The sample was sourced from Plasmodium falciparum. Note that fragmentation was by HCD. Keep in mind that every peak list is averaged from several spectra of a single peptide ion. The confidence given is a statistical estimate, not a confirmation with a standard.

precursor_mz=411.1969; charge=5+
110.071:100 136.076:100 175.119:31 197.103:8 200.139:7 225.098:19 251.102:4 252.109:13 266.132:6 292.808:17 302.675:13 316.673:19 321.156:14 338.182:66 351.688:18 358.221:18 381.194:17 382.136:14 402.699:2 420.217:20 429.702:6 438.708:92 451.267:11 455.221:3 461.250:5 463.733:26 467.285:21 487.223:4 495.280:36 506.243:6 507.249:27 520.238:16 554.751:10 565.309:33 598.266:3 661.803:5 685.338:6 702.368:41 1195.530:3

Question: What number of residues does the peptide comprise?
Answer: 15 residues long.

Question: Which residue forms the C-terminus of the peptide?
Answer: That is arginine (R).

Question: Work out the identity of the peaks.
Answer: 175.119 -> y1 +R; 338.182 -> y2 +Y; 451.267 -> y3 +I; 565.309 -> y4 +N; 702.368 -> y5 +H; 351.688 -> y5 2+; 420.217 -> y6 2+ +H; 463.733 -> y7 2+ +S; 507.249 -> y8 2+ +S; 358.221 -> b2 +(+144.10)-NV; 495.280 -> b3 +H; 316.673 -> b4 2+ +H; 381.194 -> b5 2+ +E; 438.708 -> b6 2+ +D; 292.808 -> b6 3+; 520.238 -> b7 2+ +Y; 321.156 -> y2-NH3; 685.338 -> y5-NH3; 455.221 -> y7-NH3 2+; 429.702 -> b6-H2O 2+; 554.751 -> b8-H2O 2+; 1195.530 -> b9-H2O; 598.266 -> b9-H2O 2+; 467.285 -> a3; 197.103 -> SH-CO internal; 225.098 -> SH internal; 251.102 -> YS internal; 252.109 -> HN internal; 382.136 -> HED internal; 110.071 -> Imm-H; 136.076 -> Imm-Y

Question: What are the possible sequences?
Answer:
1) (+144.10)-NVHHEDYSSHHNIYR, almost certain, 99%

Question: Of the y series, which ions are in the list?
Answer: y1, y2, y3, y4, y5, y6, y7 and y8.

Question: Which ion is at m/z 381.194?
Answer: At m/z 381.194 the ion is b5 2+, which denotes the first 5 residues (NVHHE), charge 2+.

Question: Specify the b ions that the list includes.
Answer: b2, b3, b4, b5, b6 and b7.